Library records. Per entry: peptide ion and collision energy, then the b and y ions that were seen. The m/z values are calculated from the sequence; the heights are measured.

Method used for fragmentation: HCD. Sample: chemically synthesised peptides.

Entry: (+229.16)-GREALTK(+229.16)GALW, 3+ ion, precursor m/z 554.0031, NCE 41
205.0972  8535 <y1>,
222.1500  2666 <b2++>,
286.6713  1866 <b3++>,
287.1917  267 <b1>,
318.1812  2666 <y2>,
322.1899  1333 <b4++>,
378.7319  933 <b5++>,
429.2558  1466 <b6++>,
443.2928  2400 <b2>,
544.8369  933 <y8++>,
572.3354  2000 <b3>,
607.8847  2000 <b7++>,
636.3954  10000 <b8++>,
643.3725  1200 <b4>,
671.9140  6133 <b9++>,
687.4088  533 <y10++>,
728.4560  2932 <b10++>,
756.4565  1200 <b5>,
803.4977  1466 <y5>,
857.5042  3467 <b6>,
904.5453  1866 <y6>,
1017.6295  667 <y7>,
1088.6665  1200 <y8>,
1271.7836  933 <b8>

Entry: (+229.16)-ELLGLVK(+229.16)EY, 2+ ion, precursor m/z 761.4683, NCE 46
359.2128  10000 <b1>,
472.2969  5601 <b2>,
585.3809  2900 <b3>,
606.4100  200 <b7++>,
642.4024  6899 <b4>,
668.3817  1700 <y3>,
755.4865  3000 <b5>,
767.4501  700 <y4>,
854.5549  1000 <b6>,
880.5341  300 <y5>,
937.5556  700 <y6>,
1050.6396  300 <y7>,
1163.7238  100 <y8>

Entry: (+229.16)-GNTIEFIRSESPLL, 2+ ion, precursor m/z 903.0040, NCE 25
287.1917  800 <b1>,
342.2387  2800 <y3>,
401.2346  700 <b2>,
429.2708  900 <y4>,
502.2823  1000 <b3>,
580.8349  1600 <b8++>,
615.3663  1801 <b4>,
688.8722  5400 <b10++>,
732.3882  3401 <b11++>,
744.4089  2600 <b5>,
780.9146  600 <b12++>,
801.4465  1200 <y7>,
837.4567  10000 <b13++>,
891.4774  1300 <b6>,
914.5306  500 <y8>,
1004.5614  1200 <b7>,
1061.5990  1700 <y9>,
1190.6416  1300 <y10>,
1303.7256  600 <y11>,
1404.7733  800 <y12>,
1463.7692  800 <b11>

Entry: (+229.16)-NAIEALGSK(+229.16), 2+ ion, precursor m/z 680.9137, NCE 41
344.2131  7700 <b1>,
376.2757  2900 <y1>,
415.2502  10000 <b2>,
463.3078  2200 <y2>,
520.3292  5698 <y3>,
528.3343  4800 <b3>,
633.4133  2900 <y4>,
657.3769  7798 <b4>,
704.4504  3501 <y5>,
728.4140  5298 <b5>,
833.4930  2800 <y6>,
841.4981  1801 <b6>,
898.5195  1000 <b7>,
946.5771  1200 <y7>,
985.5516  400 <b8>,
1017.6142  900 <y8>

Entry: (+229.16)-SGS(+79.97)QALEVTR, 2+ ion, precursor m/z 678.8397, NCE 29
175.1190  10000 <y1>,
276.1666  2600 <y2>,
317.2022  3000 <b1>,
374.2237  1600 <b2>,
375.2350  9399 <y3>,
504.2776  2600 <y4>,
617.3617  2900 <y5>,
688.3988  1200 <y6>,
740.3177  2200 <b5>,
816.4574  3301 <y7>,
982.4444  1400 <b7>,
983.4557  3301 <y8>

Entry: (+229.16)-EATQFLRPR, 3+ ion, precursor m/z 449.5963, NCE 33
175.1190  5000 <y1>,
271.1821  1500 <y4++>,
272.1717  8999 <y2>,
344.7163  1500 <y5++>,
359.2128  4500 <b1>,
408.7456  1000 <y6++>,
428.2728  500 <y3>,
430.2499  9502 <b2>,
459.2694  2000 <y7++>,
494.7880  5498 <y8++>,
531.2976  10000 <b3>,
538.3085  2000 <b7++>,
541.3569  2000 <y4>,
586.8349  3000 <b8++>,
659.3562  7998 <b4>,
688.4253  1500 <y5>,
806.4246  2500 <b5>,
919.5087  1000 <b6>

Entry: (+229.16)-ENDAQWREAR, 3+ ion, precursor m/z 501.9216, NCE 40
175.1190  5098 <y1>,
246.1561  4900 <y2>,
266.1535  200 <y4++>,
359.2128  1801 <b1>,
375.1987  1700 <y3>,
423.2225  400 <y6++>,
458.7410  5200 <y7++>,
473.2557  2900 <b2>,
531.2997  200 <y4>,
565.2830  900 <b7++>,
573.2759  1100 <y9++>,
588.2827  10000 <b3>,
629.8043  500 <b8++>,
659.3198  2100 <b4>,
665.3229  600 <b9++>,
717.3791  200 <y5>,
787.3784  1500 <b5>,
845.4377  200 <y6>,
973.4577  300 <b6>,
1145.5447  100 <y9>

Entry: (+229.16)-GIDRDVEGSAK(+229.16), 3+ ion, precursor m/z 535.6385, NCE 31
267.6761  400 <y3++>,
287.1917  400 <b1>,
336.2055  2400 <b4++>,
376.2757  6099 <y1>,
393.7190  7598 <b5++>,
400.2757  800 <b2>,
443.2532  900 <b6++>,
447.3128  2600 <y2>,
507.7745  7500 <b7++>,
515.3027  5298 <b3>,
534.3448  2300 <y3>,
545.8063  7500 <y8++>,
579.8013  800 <b9++>,
591.3663  10000 <y4>,
603.3198  700 <y9++>,
615.3198  900 <b10++>,
659.8618  2600 <y10++>,
720.4089  3799 <y5>,
786.4307  500 <b5>,
819.4774  3201 <y6>,
934.5043  1200 <y7>,
1014.5417  500 <b7>

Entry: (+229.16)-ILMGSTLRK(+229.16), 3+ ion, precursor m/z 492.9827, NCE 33
343.2543  3333 <b1>,
376.2757  10000 <y1>,
456.3383  3333 <b2>,
567.8469  10000 <y8++>,
644.4003  3333 <b4>

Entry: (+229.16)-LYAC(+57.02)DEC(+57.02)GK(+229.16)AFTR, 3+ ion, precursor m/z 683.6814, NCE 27
175.1190  1100 <y1>,
276.1666  200 <y2>,
343.2543  900 <b1>,
454.7794  400 <y6++>,
494.2722  300 <y4>,
506.3176  600 <b2>,
534.7947  2100 <y7++>,
577.3547  400 <b3>,
599.3160  10000 <y8++>,
737.3854  300 <b4>,
772.3633  1000 <y11++>,
778.3861  700 <b9++>,
813.9047  900 <b10++>,
852.4123  3201 <b5>,
853.8950  2000 <y12++>,
887.4388  500 <b11++>,
937.9627  800 <b12++>,
981.4549  500 <b6>

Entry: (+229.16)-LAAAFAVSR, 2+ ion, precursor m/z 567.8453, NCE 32
175.1190  6699 <y1>,
262.1510  800 <y2>,
343.2543  6201 <b1>,
414.2914  3201 <b2>,
485.3285  2500 <b3>,
556.3656  5200 <b4>,
579.3250  1200 <y5>,
650.3621  2100 <y6>,
703.4340  5801 <b5>,
721.3992  3601 <y7>,
774.4711  10000 <b6>,
792.4363  9502 <y8>,
873.5396  3999 <b7>,
960.5716  2600 <b8>

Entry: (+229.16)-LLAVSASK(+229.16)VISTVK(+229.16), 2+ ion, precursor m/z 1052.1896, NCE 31
343.2543  4800 <b1>,
376.2757  10000 <y1>,
456.3383  4399 <b2>,
475.3441  2200 <y2>,
527.3754  6201 <b3>,
576.3918  2500 <y3>,
614.9051  400 <b8++>,
616.9208  600 <y7++>,
626.4438  7798 <b4>,
660.4368  1100 <y8++>,
663.4238  6899 <y4>,
664.4393  1899 <b9++>,
695.9553  900 <y9++>,
713.4759  2900 <b5>,
720.9813  2000 <b10++>,
739.4713  2100 <y10++>,
764.4974  1000 <b11++>,
776.5079  4099 <y5>,
784.5130  2300 <b6>,
789.0056  1100 <y11++>,
815.0212  1500 <b12++>,
824.5241  1500 <y12++>,
864.5554  3501 <b13++>,
871.5450  1300 <b7>,
875.5764  3101 <y6>,
881.0662  2700 <y13++>,
1228.8030  2900 <b8>,
1232.8342  1100 <y7>,
1319.8662  3401 <y8>,
1327.8713  3301 <b9>,
1390.9033  2200 <y9>,
1440.9554  4199 <b10>,
1477.9354  5898 <y10>,
1527.9874  1700 <b11>,
1577.0038  2200 <y11>,
1629.0352  1000 <b12>,
1648.0409  2400 <y12>,
1728.1035  2200 <b13>,
1761.1250  1300 <y13>

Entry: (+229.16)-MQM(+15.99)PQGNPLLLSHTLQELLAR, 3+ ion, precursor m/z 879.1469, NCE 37
175.1190  5366 <y1>,
246.1561  975 <y2>,
359.2401  975 <y3>,
361.2107  1708 <b1>,
489.2693  4390 <b2>,
540.8116  1464 <y9++>,
584.3276  732 <y10++>,
601.3668  1219 <y5>,
636.3047  10000 <b3>,
729.4254  2439 <y6>,
802.4802  732 <y14++>,
842.5094  4146 <y7>,
861.4160  975 <b5>,
918.4375  732 <b6>,
943.5571  6343 <y8>,
1000.5680  488 <y18++>,
1032.4803  6099 <b7>,
1080.6160  4390 <y9>,
1167.6481  7319 <y10>,
1280.7321  4634 <y11>,
1393.8162  2683 <y12>,
1603.9530  1219 <y14>